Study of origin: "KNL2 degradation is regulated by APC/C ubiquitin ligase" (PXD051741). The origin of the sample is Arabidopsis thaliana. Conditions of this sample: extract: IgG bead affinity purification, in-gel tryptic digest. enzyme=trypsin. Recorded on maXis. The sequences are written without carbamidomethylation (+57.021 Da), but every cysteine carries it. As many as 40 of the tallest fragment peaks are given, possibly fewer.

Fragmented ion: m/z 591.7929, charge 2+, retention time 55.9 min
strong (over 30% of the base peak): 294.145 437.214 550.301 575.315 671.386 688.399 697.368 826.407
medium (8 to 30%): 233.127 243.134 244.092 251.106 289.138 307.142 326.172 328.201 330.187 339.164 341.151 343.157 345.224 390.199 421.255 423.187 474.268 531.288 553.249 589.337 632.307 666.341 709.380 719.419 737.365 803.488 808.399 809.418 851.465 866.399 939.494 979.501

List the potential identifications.
ENLEFLFDR
Confidence: 99%

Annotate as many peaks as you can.
437.214 y3 | 550.301 y4 | 697.368 y5 | 826.407 y6 | 939.494 y7 | 244.092 b2 | 808.399 y6-H2O | 339.164 b3-H2O | 390.199 internal LEF